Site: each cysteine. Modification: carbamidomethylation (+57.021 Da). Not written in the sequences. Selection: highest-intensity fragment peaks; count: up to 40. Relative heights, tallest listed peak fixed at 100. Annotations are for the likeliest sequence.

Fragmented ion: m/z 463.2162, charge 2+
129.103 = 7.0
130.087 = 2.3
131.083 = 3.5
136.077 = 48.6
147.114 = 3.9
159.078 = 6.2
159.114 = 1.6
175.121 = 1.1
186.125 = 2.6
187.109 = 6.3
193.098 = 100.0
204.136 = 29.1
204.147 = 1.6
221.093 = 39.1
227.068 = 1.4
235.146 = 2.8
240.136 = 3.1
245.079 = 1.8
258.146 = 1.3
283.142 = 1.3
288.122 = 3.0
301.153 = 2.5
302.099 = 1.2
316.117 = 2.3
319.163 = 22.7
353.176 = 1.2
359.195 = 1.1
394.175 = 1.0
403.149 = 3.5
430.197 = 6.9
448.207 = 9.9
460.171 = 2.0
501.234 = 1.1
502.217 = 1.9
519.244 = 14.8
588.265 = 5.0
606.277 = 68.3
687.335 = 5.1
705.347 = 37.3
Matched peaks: 129.103 y1-H2O, 130.087 y1-NH3, 131.083 int. SA-CO, 136.077 imm. Y, 147.114 y1, 159.078 int. SA, 186.125 y2-H2O, 187.109 y2-NH3, 193.098 a2, 204.136 y2, 221.093 b2, 227.068 int. ED-H2O, 240.136 int. VSA-H2O, 245.079 int. ED, 258.146 int. VSA, 288.122 int. SAE, 301.153 y3-H2O, 302.099 int. EDG, 316.117 int. AED, 319.163 y3, 353.176 y7++, 403.149 int. SAED, 430.197 y4-H2O, 448.207 y4, 501.234 y5-H2O, 502.217 y5-NH3, 519.244 y5, 588.265 y6-H2O, 606.277 y6, 687.335 y7-H2O, 705.347 y7
Rank 1: GYVSAEDGK (0.99)
Modifications: none; Elemental formula: C39H60N10O16; Calculated mass: 924.4189 Da; Precursor error: -1.1 ppm; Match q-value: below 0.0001; Measured neutral mass: 924.418 Da

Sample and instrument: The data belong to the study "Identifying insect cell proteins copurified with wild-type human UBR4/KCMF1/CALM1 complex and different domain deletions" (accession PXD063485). Taxon: Trichoplusia ni. The proteins underwent trypsin digestion. Spectra were recorded on Orbitrap Exploris 480 using HCD fragmentation.